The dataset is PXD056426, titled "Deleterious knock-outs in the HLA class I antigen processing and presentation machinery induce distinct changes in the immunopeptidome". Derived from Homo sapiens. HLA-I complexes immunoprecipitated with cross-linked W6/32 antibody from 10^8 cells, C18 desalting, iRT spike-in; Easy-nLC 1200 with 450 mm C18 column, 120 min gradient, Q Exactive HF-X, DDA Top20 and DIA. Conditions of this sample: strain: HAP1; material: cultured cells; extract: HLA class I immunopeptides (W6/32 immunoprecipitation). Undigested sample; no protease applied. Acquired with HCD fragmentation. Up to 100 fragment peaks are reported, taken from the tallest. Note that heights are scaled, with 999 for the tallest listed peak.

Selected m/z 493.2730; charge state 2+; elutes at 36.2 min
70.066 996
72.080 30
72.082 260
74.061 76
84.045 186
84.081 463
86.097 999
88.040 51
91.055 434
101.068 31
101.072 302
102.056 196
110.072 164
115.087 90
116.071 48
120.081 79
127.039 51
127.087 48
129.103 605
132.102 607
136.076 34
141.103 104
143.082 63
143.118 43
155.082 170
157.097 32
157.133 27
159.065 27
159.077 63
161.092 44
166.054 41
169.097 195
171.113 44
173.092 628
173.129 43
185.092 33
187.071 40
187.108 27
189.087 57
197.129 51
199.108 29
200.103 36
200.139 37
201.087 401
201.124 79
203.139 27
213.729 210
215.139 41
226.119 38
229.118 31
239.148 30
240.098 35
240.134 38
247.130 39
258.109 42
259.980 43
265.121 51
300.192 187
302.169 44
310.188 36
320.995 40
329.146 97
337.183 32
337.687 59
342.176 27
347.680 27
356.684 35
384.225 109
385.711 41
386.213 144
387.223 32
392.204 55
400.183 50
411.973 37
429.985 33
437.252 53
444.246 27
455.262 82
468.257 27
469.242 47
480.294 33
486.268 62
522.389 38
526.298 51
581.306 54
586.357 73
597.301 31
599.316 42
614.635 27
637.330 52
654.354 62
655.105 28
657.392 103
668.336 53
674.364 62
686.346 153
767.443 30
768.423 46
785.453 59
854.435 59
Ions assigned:
y1 +L 132.102
y2 +A 203.139
y3 +P 300.192
y4 +S 387.223
y6 +KA 586.357
y7 +A 657.392
y8 +Q 785.453
b2 +AE 201.087
b3 +Q 329.146
b4 +A 400.183
b6 +KA 599.316
b7 +S 686.346
b8(2+) +P 392.204
b9 +A 854.435
y8-H2O 767.443
y8-NH3 768.423
y8-H2O(2+) 384.225
b6-H2O 581.306
b7-H2O 668.336
a2 173.092
PA-CO internal 141.103
SP-CO internal 157.097
AS internal 159.077
PA internal 169.097
SP internal 185.092
QA internal 200.103
AK internal 200.139
EQ-H2O internal 240.098
EQ internal 258.109
imm P 70.066
imm E-H2O 84.045
imm K-NH3 84.081
imm L/I 86.097
imm Q 101.072
imm E 102.056
Peptide: AEQAKASPAL
How sure: confident, 99%
Other possibilities: none found
Modifications: none
Chemical formula: C42H72N12O15
Calculated monoisotopic mass: 984.5240 Da
Mass error: +7.5 ppm
Share of listed intensity explained: 59%
Backbone bonds with an ion: 7 of 9
Organism: Homo sapiens
Neutral mass: 984.531 Da